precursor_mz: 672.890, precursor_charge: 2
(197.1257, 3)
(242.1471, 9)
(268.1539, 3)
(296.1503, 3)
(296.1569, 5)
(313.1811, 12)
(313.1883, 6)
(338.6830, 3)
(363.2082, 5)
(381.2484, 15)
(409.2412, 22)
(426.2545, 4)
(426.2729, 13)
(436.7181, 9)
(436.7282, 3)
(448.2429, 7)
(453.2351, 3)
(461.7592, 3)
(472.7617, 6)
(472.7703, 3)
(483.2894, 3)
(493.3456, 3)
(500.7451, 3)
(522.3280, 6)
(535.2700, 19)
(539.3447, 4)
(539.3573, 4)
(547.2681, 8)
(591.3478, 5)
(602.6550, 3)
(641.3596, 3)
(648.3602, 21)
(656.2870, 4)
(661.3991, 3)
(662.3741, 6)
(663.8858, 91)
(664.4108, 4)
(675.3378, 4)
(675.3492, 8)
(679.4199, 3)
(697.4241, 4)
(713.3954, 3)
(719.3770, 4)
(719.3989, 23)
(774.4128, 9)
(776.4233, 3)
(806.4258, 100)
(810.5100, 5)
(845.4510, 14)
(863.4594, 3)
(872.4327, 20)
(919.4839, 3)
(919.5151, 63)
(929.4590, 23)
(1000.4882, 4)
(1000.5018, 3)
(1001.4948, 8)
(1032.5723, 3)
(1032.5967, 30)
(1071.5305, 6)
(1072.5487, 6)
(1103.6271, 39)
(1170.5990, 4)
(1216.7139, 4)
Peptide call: QLALLSAISATEK
Estimated probability: 99%
Molecular formula: C59H105N15O20 | Theoretical neutral mass: 1343.7660 Da | Bonds covered: 9 of 12 | Protein's organism: Candidatus Lokiarchaeum | Neutral mass: 1343.765 Da
Ions assigned: {"y4": 448.2429, "y5": 535.2700, "y6": 648.3602, "y7": 719.3989, "y8": 806.4258, "y9": 919.5151, "y10": 1032.5967, "y11": 1103.6271, "y12": 1216.7139, "b2": 242.1471, "b3": 313.1883, "b4": 426.2729, "b5": 539.3573, "b7": 697.4241, "b8": 810.5100, "b3-NH3": 296.1569, "b4-NH3": 409.2412, "b5-NH3": 522.3280, "b7-H2O": 679.4199, "p-H2O(2+)": 663.8858}

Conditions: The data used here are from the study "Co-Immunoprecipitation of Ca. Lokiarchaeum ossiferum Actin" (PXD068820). The sample is from Candidatus Lokiarchaeum ossiferum. Experimental condition: material: formaldehyde-crosslinked cell lysate; treatment: anti-Lokiactin antibody pull-down; extract: immunoprecipitation, on-bead digest. Cleaved with trypsin. Data acquired on timsTOF HT.